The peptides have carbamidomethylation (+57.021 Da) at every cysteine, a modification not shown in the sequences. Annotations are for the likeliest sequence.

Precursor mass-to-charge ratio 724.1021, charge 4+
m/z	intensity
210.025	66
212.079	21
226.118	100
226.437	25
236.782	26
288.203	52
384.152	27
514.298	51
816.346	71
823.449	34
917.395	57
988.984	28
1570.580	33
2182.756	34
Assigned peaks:
288.203	y2
514.298	y4
823.449	y7
816.346	b7
917.395	b8
226.118	b3-CH4SO
Putative IDs:
* M(+15.99)AAHFNQTPQANSLAATHYAHTPELR	weak
Observed mass: 2892.379 Da

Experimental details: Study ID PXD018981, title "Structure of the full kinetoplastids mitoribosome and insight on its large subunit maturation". Species listed for the study: Leishmania tarentolae and Trypanosoma cruzi cruzi. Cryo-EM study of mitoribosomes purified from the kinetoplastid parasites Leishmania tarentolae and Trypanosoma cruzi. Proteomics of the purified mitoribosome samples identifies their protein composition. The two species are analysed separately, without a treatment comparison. Proteolysis was carried out with trypsin. Instrument: Q Exactive.